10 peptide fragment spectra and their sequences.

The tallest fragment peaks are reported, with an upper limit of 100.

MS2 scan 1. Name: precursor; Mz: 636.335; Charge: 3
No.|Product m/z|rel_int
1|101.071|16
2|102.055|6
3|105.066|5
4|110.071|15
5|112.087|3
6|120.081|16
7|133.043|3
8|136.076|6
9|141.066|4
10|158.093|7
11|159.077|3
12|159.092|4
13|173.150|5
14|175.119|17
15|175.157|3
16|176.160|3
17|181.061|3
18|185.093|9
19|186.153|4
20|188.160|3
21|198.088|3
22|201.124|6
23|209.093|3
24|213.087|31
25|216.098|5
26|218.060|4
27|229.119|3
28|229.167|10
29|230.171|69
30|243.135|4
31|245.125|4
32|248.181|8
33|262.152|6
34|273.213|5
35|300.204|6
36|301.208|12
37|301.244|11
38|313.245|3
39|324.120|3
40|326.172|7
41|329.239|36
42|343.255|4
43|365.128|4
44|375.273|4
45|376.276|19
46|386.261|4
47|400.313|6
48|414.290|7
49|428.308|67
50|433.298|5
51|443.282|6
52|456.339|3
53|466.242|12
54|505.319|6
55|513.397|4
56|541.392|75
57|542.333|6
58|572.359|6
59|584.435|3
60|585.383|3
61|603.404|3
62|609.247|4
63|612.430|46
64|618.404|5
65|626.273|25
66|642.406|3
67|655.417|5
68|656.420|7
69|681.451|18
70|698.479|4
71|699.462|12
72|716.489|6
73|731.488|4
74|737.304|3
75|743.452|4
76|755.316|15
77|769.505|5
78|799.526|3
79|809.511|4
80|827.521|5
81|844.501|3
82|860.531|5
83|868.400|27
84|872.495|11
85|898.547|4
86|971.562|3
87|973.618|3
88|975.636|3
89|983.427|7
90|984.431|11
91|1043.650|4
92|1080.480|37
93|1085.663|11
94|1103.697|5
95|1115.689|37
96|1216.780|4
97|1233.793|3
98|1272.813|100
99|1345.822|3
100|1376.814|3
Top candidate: [TMT6plex]-VVLASQPDLEC[Carbamidomethyl]GFSR
Est. probability: 0.99
Organism: Homo sapiens
Peak labels: 175.119 = y1, 262.152 = y2, 466.242 = y4, 626.273 = y5, 755.316 = y6, 868.400 = y7, 983.427 = y8, 1080.480 = y9, 329.239 = b1, 428.308 = b2, 541.392 = b3, 612.430 = b4, 699.462 = b5, 827.521 = b6, 158.093 = y1-NH3, 245.125 = y2-NH3, 609.247 = y5-NH3, 737.304 = y6-H2O, 681.451 = b5-H2O, 809.511 = b6-H2O, 301.244 = a1, 400.313 = a2, 513.397 = a3, 584.435 = a4, 799.526 = a6, 141.066 = internal-AS-H2O, 159.077 = internal-AS, 185.093 = internal-PD-CO, 198.088 = internal-SQ-H2O, 201.124 = internal-DL-CO, 213.087 = internal-PD, 216.098 = internal-SQ, 218.060 = internal-C[Carbamidomethyl]G, 229.119 = internal-DL, 243.135 = internal-LE, 326.172 = internal-PDL, 365.128 = internal-C[Carbamidomethyl]GF, 101.071 = imm(Q), 102.055 = imm(E), 112.087 = imm(R-NH3), 120.081 = imm(F), 133.043 = imm(C(cam)), 230.171 = cleaved tag

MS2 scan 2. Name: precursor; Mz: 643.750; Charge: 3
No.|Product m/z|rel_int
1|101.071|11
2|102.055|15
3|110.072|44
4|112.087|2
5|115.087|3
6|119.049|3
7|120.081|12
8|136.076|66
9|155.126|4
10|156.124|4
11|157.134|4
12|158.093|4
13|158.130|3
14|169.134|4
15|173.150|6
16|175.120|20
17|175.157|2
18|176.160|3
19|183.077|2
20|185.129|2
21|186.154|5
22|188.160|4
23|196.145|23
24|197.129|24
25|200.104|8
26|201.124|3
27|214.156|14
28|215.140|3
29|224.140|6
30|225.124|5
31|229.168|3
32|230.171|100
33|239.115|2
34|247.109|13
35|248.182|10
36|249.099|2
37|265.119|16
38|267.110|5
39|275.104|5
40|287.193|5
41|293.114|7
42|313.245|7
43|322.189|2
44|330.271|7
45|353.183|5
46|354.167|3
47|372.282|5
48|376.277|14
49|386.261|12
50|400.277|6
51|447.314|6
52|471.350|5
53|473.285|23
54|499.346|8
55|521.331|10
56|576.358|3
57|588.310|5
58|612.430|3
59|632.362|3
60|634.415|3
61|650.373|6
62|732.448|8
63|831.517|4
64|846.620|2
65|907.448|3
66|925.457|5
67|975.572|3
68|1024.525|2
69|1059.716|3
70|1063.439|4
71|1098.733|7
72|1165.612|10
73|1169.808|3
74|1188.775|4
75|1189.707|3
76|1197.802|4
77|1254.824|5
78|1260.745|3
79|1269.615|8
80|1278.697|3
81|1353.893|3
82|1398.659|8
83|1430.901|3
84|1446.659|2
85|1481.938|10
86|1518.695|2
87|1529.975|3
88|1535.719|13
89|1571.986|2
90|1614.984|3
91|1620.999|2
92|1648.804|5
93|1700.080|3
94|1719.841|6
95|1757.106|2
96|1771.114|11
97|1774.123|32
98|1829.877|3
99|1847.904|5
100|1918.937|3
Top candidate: [TMT6plex]-GIVLEK[TMT6plex]VGVEAK[TMT6plex]
Est. probability: 0.90
Organism: Homo sapiens
Peak labels: 376.277 = y1, 447.314 = y2, 576.358 = y3, 732.448 = y5, 831.517 = y6, 1188.775 = y7, 1430.901 = y9, 1529.975 = y10, 287.193 = b1, 400.277 = b2, 499.346 = b3, 612.430 = b4, 1098.733 = b6, 1197.802 = b7, 1254.824 = b8, 1353.893 = b9, 372.282 = a2, 471.350 = a3, 1169.808 = a7, 102.055 = imm(E), 230.171 = cleaved tag

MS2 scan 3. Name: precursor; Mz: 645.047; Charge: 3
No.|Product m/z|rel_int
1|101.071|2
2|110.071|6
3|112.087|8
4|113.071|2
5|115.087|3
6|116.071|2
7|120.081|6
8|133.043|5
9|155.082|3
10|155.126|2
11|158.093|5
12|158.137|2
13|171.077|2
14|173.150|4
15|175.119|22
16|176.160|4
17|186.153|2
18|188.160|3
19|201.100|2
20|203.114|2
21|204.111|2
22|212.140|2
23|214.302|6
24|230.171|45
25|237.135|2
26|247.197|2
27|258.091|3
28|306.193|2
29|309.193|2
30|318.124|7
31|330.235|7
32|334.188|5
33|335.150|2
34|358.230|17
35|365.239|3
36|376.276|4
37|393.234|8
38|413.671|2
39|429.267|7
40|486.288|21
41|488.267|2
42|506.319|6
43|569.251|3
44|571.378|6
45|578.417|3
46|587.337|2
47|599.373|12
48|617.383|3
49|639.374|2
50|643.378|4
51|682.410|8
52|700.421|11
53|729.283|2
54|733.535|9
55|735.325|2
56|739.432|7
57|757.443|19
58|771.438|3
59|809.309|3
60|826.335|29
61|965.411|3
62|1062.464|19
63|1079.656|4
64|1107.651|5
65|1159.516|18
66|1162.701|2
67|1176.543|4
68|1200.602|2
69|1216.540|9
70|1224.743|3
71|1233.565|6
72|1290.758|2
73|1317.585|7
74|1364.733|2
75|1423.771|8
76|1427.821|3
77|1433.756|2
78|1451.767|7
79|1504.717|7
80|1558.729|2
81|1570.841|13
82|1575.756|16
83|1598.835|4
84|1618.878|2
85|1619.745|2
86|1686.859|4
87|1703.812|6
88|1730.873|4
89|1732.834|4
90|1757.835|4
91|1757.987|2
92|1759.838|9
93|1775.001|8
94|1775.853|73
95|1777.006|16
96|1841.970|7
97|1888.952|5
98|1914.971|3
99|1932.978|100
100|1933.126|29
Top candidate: [TMT6plex]-YLHQQWDK[TMT6plex]K[TMT6plex]
Est. probability: 0.90
Organism: Homo sapiens
Peak labels: 376.276 = y1, 733.535 = y2, 1162.701 = y5, 1290.758 = y6, 1427.821 = y7, 393.234 = b1, 506.319 = b2, 643.378 = b3, 771.438 = b4, 1200.602 = b7, 365.239 = a1, 639.374 = p-NH3³⁺, 1933.126 = p, 101.071 = imm(Q), 110.071 = imm(H), 230.171 = cleaved tag

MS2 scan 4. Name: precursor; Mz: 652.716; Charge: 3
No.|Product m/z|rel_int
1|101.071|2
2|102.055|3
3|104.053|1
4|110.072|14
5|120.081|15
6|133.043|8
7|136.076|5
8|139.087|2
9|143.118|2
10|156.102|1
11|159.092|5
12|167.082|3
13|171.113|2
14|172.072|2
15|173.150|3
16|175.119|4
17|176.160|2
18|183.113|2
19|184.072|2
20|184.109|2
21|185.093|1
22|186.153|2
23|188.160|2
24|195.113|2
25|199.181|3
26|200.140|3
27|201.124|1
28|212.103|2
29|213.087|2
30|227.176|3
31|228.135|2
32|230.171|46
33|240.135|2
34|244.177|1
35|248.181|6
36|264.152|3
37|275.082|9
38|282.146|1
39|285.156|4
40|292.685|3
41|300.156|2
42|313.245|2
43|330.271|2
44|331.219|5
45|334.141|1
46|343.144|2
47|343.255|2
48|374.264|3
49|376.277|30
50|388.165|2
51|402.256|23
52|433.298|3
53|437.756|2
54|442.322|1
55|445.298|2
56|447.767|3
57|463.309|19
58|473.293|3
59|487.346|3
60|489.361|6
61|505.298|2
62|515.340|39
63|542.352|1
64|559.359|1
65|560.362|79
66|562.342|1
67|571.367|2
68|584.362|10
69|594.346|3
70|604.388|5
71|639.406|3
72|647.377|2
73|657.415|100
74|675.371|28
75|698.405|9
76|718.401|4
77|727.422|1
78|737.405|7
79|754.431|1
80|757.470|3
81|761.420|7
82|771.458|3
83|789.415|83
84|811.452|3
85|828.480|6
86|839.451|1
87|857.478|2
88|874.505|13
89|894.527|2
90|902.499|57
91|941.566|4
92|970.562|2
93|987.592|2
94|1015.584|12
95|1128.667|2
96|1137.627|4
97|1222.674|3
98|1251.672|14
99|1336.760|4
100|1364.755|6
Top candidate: [TMT6plex]-TAIC[Carbamidomethyl]NLILGNPPSK[TMT6plex]
Est. probability: 0.99
Organism: Homo sapiens
Peak labels: 376.277 = y1, 463.309 = y2, 560.362 = y3, 657.415 = y4, 771.458 = y5, 828.480 = y6, 941.566 = y7, 331.219 = b1, 402.256 = b2, 515.340 = b3, 675.371 = b4, 789.415 = b5, 902.499 = b6, 1015.584 = b7, 1128.667 = b8, 445.298 = y2-H2O, 542.352 = y3-H2O, 639.406 = y4-H2O, 754.431 = y5-NH3, 811.452 = y6-NH3, 374.264 = a2, 487.346 = a3, 647.377 = a4, 761.420 = a5, 874.505 = a6, 987.592 = a7, 143.118 = internal-LG-CO, 167.082 = internal-PS-H2O, 171.113 = internal-LG, 172.072 = internal-GN, 184.109 = internal-NP-CO, 185.093 = internal-PS, 195.113 = internal-PP, 199.181 = internal-LI-CO, 200.140 = internal-NL-CO, 212.103 = internal-NP, 227.176 = internal-LI, 228.135 = internal-NL, 275.082 = internal-C[Carbamidomethyl]N, 282.146 = internal-PPS, 285.156 = internal-LGN, 388.165 = internal-IC[Carbamidomethyl]N, 133.043 = imm(C(cam)), 230.171 = cleaved tag

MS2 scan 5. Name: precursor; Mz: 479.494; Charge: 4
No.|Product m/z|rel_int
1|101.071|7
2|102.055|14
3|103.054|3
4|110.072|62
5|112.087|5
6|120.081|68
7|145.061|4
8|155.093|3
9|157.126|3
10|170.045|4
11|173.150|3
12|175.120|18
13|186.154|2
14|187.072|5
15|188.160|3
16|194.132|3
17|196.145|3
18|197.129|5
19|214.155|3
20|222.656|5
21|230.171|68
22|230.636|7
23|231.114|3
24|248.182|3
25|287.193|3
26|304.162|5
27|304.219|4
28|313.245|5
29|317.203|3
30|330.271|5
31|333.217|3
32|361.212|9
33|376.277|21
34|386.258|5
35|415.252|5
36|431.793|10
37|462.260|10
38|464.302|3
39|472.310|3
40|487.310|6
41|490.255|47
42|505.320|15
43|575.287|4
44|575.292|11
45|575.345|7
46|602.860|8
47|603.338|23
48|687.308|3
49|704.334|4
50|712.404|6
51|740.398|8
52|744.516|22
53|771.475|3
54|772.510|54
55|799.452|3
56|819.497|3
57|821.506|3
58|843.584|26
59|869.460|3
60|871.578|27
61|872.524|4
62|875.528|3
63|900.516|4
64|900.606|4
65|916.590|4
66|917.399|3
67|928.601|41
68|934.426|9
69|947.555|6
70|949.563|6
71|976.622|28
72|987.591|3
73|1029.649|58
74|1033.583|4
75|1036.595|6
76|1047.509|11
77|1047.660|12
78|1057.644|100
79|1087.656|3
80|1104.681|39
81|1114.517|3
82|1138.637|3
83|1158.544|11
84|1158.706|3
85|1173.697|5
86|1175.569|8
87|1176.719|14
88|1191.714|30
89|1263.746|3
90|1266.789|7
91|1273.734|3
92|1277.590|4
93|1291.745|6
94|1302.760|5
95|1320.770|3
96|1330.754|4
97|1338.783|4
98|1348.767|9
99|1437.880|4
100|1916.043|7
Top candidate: [TMT6plex]-MELHQLTEEDRER
Est. probability: 0.99
Organism: Homo sapiens
Peak labels: 175.120 = y1, 304.162 = y2, 230.636 = y3²⁺, 575.287 = y4, 704.334 = y5, 934.426 = y7, 1047.509 = y8, 1175.569 = y9, 361.212 = b1, 490.255 = b2, 603.338 = b3, 740.398 = b4, 687.308 = y5-NH3, 917.399 = y7-NH3, 1158.544 = y9-NH3, 333.217 = a1, 462.260 = a2, 575.345 = a3, 712.404 = a4, 101.071 = imm(Q), 102.055 = imm(E), 110.072 = imm(H), 112.087 = imm(R-NH3), 230.171 = cleaved tag

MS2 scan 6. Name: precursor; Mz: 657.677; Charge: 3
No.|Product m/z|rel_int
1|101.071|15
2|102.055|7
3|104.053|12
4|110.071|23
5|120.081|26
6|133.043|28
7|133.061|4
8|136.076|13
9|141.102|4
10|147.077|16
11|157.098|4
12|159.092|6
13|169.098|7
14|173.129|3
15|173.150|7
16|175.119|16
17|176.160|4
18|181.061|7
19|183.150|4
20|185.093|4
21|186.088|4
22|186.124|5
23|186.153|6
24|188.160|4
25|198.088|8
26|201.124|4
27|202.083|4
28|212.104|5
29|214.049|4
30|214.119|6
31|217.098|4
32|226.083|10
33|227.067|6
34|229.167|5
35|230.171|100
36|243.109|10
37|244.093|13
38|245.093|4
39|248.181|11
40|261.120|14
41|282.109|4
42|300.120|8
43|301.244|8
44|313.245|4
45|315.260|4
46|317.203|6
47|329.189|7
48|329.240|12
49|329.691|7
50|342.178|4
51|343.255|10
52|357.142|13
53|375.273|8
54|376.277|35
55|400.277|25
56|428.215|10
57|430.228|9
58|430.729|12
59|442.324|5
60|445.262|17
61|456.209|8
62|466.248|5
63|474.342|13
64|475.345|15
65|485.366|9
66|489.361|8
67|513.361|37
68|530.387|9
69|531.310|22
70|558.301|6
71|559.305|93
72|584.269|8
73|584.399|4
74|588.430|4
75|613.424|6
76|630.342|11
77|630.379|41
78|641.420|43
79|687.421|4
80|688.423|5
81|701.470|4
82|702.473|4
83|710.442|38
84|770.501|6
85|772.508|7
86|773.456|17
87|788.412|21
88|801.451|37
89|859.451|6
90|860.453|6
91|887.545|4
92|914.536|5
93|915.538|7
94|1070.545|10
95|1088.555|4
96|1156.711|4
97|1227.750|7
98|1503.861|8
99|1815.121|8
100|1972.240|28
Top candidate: [TMT6plex]-LGLQC[Carbamidomethyl]LPSDGVQNVNQ
Est. probability: 0.99
Organism: Homo sapiens
Peak labels: 147.077 = y1, 261.120 = y2, 343.255 = b1, 400.277 = b2, 513.361 = b3, 641.420 = b4, 801.451 = b5, 914.536 = b6, 243.109 = y2-H2O, 244.093 = y2-NH3, 342.178 = y3-H2O, 315.260 = a1, 485.366 = a3, 613.424 = a4, 773.456 = a5, 101.071 = imm(Q), 133.043 = imm(C(cam)), 230.171 = cleaved tag

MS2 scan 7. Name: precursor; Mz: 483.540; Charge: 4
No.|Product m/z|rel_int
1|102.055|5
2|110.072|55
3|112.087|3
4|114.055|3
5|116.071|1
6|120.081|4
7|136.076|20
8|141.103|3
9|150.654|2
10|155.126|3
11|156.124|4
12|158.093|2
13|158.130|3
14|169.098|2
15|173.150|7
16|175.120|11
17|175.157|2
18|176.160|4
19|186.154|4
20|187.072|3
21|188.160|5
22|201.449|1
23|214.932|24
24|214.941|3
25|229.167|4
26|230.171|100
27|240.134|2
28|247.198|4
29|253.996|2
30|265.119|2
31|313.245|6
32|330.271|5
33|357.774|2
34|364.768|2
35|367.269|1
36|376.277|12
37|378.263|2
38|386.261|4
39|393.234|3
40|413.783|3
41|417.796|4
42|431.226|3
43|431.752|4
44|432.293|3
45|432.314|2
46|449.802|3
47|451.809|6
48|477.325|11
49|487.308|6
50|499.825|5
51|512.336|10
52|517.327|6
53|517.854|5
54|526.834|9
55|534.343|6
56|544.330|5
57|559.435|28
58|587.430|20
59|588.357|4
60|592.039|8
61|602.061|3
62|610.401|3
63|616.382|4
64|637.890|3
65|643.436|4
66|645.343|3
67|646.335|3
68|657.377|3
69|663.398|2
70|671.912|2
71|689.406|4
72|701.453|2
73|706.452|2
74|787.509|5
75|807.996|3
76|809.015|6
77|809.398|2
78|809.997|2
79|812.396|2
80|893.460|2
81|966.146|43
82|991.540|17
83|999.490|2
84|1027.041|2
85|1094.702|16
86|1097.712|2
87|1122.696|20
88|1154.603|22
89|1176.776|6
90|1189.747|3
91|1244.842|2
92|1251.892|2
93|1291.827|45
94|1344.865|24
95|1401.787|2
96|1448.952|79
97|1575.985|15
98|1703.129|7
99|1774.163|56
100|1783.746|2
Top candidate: [Acetyl]-AGEK[TMT6plex]VEK[TMT6plex]PDTK[TMT6plex]
Est. probability: 0.90
Organism: Homo sapiens
Peak labels: 376.277 = y1, 477.325 = y2, 689.406 = y4, 588.357 = y6²⁺, 637.890 = y7²⁺, 114.055 = b1, 657.377 = b4, 102.055 = imm(E), 230.171 = cleaved tag

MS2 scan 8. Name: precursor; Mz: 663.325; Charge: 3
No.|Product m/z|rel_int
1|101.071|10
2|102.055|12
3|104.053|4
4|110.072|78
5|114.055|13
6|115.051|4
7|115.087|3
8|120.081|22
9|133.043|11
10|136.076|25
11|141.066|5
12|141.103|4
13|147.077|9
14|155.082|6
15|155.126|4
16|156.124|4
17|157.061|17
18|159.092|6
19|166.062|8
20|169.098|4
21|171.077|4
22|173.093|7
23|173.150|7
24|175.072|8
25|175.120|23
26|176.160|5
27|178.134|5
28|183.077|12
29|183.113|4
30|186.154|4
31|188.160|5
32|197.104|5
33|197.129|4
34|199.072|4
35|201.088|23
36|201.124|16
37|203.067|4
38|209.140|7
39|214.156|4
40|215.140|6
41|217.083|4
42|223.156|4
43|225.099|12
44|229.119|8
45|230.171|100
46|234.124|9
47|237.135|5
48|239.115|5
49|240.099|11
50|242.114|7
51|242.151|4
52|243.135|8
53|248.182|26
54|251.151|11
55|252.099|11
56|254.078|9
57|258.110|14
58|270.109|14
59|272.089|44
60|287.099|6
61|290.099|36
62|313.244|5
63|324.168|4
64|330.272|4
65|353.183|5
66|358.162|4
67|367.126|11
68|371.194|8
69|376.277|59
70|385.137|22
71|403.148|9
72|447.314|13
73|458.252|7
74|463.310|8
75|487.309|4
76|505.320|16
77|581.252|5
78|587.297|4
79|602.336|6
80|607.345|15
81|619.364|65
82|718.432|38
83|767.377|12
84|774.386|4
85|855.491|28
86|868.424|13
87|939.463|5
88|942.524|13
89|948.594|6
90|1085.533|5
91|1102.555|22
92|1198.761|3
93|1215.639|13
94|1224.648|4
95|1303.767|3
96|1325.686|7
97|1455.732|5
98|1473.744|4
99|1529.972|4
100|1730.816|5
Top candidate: [Acetyl]-ASSDLEQLC[Carbamidomethyl]SHVNEK[TMT6plex]
Est. probability: 0.99
Organism: Homo sapiens
Peak labels: 376.277 = y1, 505.320 = y2, 619.364 = y3, 718.432 = y4, 855.491 = y5, 942.524 = y6, 1102.555 = y7, 1215.639 = y8, 114.055 = b1, 201.088 = b2, 403.148 = b4, 487.309 = y2-H2O, 602.336 = y3-NH3, 1085.533 = y7-NH3, 1325.686 = y9-H2O, 183.077 = b2-H2O, 270.109 = b3-H2O, 385.137 = b4-H2O, 173.093 = a2, 272.089 = internal-SSD-H2O, 290.099 = internal-SSD, 324.168 = internal-SHV, 353.183 = internal-LEQ-H2O, 358.162 = internal-DLE, 371.194 = internal-LEQ, 101.071 = imm(Q), 102.055 = imm(E), 110.072 = imm(H), 133.043 = imm(C(cam)), 230.171 = cleaved tag

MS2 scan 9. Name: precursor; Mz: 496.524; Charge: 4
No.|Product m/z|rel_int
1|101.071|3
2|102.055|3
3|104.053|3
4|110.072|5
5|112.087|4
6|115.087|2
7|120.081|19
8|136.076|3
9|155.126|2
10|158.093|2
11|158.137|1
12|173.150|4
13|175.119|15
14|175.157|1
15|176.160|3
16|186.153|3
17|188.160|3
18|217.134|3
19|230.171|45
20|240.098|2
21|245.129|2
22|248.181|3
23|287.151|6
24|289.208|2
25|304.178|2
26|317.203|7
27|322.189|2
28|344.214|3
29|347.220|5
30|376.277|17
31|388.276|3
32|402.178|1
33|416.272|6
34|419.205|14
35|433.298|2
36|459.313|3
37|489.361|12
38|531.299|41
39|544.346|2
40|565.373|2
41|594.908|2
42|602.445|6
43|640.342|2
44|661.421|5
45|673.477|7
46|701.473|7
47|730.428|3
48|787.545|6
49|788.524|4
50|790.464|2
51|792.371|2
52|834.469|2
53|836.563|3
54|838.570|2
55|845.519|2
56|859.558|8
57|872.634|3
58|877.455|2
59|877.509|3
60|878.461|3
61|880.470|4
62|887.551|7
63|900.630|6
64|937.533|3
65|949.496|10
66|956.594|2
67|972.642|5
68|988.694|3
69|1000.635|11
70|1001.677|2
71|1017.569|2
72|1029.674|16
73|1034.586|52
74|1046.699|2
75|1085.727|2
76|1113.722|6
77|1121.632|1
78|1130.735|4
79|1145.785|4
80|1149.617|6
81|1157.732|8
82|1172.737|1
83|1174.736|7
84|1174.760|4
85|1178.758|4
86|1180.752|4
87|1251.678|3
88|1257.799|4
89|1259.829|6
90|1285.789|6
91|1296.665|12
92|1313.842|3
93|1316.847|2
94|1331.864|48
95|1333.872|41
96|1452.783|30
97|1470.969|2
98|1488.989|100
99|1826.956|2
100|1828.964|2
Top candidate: [TMT6plex]-SVDFRDPFEK[TMT6plex]ER
Est. probability: 0.99
Organism: Homo sapiens
Peak labels: 175.119 = y1, 661.421 = y3, 790.464 = y4, 937.533 = y5, 1034.586 = y6, 1149.617 = y7, 1452.783 = y9, 317.203 = b1, 416.272 = b2, 531.299 = b3, 834.469 = b5, 949.496 = b6, 158.093 = y1-NH3, 289.208 = a1, 388.276 = a2, 419.205 = internal-DFR, 102.055 = imm(E), 112.087 = imm(R-NH3), 120.081 = imm(F), 230.171 = cleaved tag

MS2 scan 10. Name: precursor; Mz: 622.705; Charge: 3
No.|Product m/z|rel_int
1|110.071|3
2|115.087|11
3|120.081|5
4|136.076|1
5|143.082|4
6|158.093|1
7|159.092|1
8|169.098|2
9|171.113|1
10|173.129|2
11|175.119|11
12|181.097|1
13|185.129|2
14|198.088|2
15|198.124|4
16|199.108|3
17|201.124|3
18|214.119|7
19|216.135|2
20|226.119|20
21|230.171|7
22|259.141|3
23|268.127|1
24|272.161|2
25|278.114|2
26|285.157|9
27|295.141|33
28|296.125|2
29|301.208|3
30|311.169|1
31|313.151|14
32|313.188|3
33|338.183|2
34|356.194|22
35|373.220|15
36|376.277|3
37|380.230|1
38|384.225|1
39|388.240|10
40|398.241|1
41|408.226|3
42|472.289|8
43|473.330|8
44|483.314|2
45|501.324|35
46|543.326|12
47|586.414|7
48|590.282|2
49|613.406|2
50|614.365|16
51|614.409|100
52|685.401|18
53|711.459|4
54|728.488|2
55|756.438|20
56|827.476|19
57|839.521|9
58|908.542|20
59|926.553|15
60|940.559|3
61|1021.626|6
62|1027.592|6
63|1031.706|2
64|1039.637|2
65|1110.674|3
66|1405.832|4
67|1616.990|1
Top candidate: [TMT6plex]-ASLLPQSLAAAAAVPTR
Est. probability: 0.99
Organism: Homo sapiens
Peak labels: 175.119 = y1, 373.220 = y3, 472.289 = y4, 543.326 = y5, 614.365 = y6, 685.401 = y7, 756.438 = y8, 827.476 = y9, 940.559 = y10, 1027.592 = y11, 301.208 = b1, 388.240 = b2, 501.324 = b3, 614.409 = b4, 711.459 = b5, 839.521 = b6, 926.553 = b7, 1039.637 = b8, 1110.674 = b9, 158.093 = y1-NH3, 259.141 = y2-NH3, 356.194 = y3-NH3, 483.314 = b3-H2O, 908.542 = b7-H2O, 1021.626 = b8-H2O, 473.330 = a3, 586.414 = a4, 115.087 = internal-AA-CO, 143.082 = internal-AA, 171.113 = internal-AV, 173.129 = internal-SL-CO, 181.097 = internal-PT-H2O, 185.129 = internal-LA, 198.124 = internal-PQ-CO, 199.108 = internal-PT, 201.124 = internal-SL, 214.119 = internal-AAA, 226.119 = internal-PQ, 272.161 = internal-SLA, 285.157 = internal-AAAA, 295.141 = internal-PQS-H2O, 313.151 = internal-PQS, 313.188 = internal-AAAV, 230.171 = cleaved tag

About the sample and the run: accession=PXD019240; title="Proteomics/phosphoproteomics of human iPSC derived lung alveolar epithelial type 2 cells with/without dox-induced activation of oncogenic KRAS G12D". Species: Homo sapiens. Peptides were produced with trypsin as the protease. The instrument used was Q Exactive HF-X. Fragment peaks have been charge-reduced to 1+ wherever their charge could be determined.